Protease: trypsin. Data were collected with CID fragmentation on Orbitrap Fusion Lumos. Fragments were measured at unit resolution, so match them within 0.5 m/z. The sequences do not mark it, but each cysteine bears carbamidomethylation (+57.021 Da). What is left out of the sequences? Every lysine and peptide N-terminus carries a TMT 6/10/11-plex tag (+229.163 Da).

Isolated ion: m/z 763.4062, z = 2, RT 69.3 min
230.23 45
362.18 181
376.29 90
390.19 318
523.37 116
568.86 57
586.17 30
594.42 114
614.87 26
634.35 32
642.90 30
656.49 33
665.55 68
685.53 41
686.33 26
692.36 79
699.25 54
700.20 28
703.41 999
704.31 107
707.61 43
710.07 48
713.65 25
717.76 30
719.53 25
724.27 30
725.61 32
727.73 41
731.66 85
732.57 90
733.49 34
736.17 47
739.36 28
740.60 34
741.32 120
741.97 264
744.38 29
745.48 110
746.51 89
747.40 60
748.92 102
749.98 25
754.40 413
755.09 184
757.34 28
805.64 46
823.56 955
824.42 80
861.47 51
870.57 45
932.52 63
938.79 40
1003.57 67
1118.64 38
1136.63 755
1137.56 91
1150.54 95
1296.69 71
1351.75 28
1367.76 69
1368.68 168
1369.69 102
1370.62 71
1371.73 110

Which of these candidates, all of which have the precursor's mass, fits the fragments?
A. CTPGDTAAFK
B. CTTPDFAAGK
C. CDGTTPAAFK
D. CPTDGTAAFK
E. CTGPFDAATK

(D)

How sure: 0.99
Explained peaks: 376.29 y1; 523.37 y2; 594.42 y3; 665.55 y4; 823.56 y6; 1136.63 y9; 568.86 y9++; 390.19 b1; 703.41 b4; 861.47 b6; 932.52 b7; 1003.57 b8; 1150.54 b9; 805.64 y6-H2O; 1118.64 y9-H2O; 362.18 a1; 754.40 precursor-H2O++; 704.31 b4 isotope; 824.42 y6 isotope; 1137.56 y9 isotope